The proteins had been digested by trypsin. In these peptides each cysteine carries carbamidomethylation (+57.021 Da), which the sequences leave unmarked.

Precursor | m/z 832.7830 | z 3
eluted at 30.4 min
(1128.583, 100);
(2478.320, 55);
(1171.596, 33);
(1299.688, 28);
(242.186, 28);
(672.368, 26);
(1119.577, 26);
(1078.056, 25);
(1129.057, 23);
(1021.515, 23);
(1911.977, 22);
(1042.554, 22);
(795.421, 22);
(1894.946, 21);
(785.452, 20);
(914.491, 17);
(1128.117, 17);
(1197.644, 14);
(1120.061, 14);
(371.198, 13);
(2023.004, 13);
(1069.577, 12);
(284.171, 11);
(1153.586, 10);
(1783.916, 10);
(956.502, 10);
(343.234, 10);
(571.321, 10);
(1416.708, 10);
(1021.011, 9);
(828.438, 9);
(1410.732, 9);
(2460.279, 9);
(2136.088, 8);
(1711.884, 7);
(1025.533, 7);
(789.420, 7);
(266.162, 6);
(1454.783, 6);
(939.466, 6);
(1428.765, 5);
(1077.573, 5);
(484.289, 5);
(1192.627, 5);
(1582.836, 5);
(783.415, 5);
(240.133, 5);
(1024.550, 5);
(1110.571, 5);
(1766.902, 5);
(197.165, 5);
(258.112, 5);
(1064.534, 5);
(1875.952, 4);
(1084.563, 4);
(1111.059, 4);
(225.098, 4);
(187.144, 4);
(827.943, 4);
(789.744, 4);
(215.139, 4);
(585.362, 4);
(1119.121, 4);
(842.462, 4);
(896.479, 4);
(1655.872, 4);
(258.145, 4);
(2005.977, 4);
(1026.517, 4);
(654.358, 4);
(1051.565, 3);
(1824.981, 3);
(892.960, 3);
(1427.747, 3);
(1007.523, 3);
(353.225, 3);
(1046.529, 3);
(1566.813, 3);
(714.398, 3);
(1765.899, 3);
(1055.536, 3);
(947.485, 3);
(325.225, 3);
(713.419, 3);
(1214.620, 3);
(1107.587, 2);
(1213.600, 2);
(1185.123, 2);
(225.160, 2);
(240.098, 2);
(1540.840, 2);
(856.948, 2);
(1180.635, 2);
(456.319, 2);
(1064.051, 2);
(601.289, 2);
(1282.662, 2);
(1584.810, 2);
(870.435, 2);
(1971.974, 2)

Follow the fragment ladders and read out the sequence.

The precursor appears at m/z 832.7830 with charge 3+; its neutral mass is 2495.327 Da.

y ladder, starting at 19.018 for water plus a proton, read from the C-terminus:
y2 284.171: +265.153 = perhaps H + K (order unknown)
y4 484.289: +200.118 = perhaps L/I + S, or T + V (order unknown)
y5 571.321: +87.032 = S
y6 672.368: +101.047 = T
y7 785.452: +113.084 = L/I
y8 914.491: +129.039 = E
y9 1042.554: +128.063 = Q
y10 1171.596: +129.042 = E
y11 1299.688: +128.092 = K
y12 1427.747: +128.059 = Q
y13 1540.840: +113.093 = L/I
y15 1783.916: +243.076 = perhaps D + Q, or E + N (order unknown)
y16 1911.977: +128.061 = Q
Subtract the last y ion from the whole peptide (MH+): 584.36 = a gap (residues unknown)

Starting from a proton (1.007), the b series reads from the N-terminus:
b2 242.186: +241.179 = perhaps K + L/I (order unknown)
b3 343.234: +101.048 = T
b4 456.319: +113.085 = L/I
b5 585.362: +129.043 = E
b6 713.419: +128.057 = Q
b7 842.462: +129.043 = E
b8 956.502: +114.040 = N
b9 1069.577: +113.075 = L/I
b10 1197.644: +128.067 = Q
b12 1454.783: +257.139 = perhaps E + K, or R + T (order unknown)
b13 1582.836: +128.053 = Q
b14 1711.884: +129.048 = E
b15 1824.981: +113.097 = L/I

These steps get as far as (241.179 Da)TLEQENLQKEQELTS(200.118 Da)(265.153 Da), leaving the gaps open. L stands for leucine or isoleucine, which have the same mass.

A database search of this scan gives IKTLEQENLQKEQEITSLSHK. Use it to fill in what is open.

- IK: calculated 241.179, observed 241.179
- LS: calculated 200.116, observed 200.118
- HK: calculated 265.154, observed 265.153
Its calculated mass is 2495.323 Da, and the precursor gives 2495.327.

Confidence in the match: very high, 99%
Peak assignments:
int. TL-28 187.14
int. TL 215.14
int. SH 225.10
b2-17 225.16
int. KE-18 240.13
b2 242.19
int. KE 258.15
y2-18 266.16
y2 284.17
b3-18 325.23
b3 343.23
b4 456.32
y4 484.29
y5 571.32
b5 585.36
y6-18 654.36
y6 672.37
b6 713.42
b13-17^2+ 783.42
y7 785.45
y14^2+ 827.94
b7 842.46
y8-18 896.48
y8 914.49
y16-18^2+ 947.49
b8 956.50
y17^2+ 1021.01
y9-18 1024.55
y9-17 1025.53
y9 1042.55
b9 1069.58
y19-17^2+ 1119.58
y10-18 1153.59
y10 1171.60
b10 1197.64
y11-17 1282.66
y11 1299.69
y12-17 1410.73
y12 1427.75
b12 1454.78
y13 1540.84
b13 1582.84
b14 1711.88
y15-18 1765.90
y15-17 1766.90
y15 1783.92
b15 1824.98
y16-17 1894.95
y16 1911.98
y17-18 2023.00
y18-18 2136.09